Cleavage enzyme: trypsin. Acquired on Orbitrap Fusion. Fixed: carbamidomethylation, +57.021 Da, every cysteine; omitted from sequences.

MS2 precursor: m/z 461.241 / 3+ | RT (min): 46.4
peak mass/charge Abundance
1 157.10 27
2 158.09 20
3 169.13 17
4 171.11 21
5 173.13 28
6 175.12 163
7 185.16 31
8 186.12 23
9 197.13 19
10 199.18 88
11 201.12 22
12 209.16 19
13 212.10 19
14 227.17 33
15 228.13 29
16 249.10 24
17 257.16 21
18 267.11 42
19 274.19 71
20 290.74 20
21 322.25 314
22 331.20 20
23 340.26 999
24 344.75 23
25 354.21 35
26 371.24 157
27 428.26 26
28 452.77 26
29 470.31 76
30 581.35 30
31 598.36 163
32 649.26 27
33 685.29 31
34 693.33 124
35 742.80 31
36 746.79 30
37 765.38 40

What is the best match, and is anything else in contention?
EHSETTVQVPVR
ID confidence: 0.99
Alternative assignments: none found

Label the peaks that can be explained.
158.09 (y1-17), 175.12 (y1), 186.12 (y3^2+), 249.10 (b2-18), 257.16 (y2-17), 267.11 (b2), 274.19 (y2), 354.21 (y3-17), 371.24 (y3), 470.31 (y4), 581.35 (y5-17), 598.36 (y5)

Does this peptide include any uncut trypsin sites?
None.

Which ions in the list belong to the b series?
b2.

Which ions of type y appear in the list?
y1, y2, y3, y4 and y5.

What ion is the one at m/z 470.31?
At m/z 470.31: y4, corresponding to the last 4 residues (VPVR), charge 1+.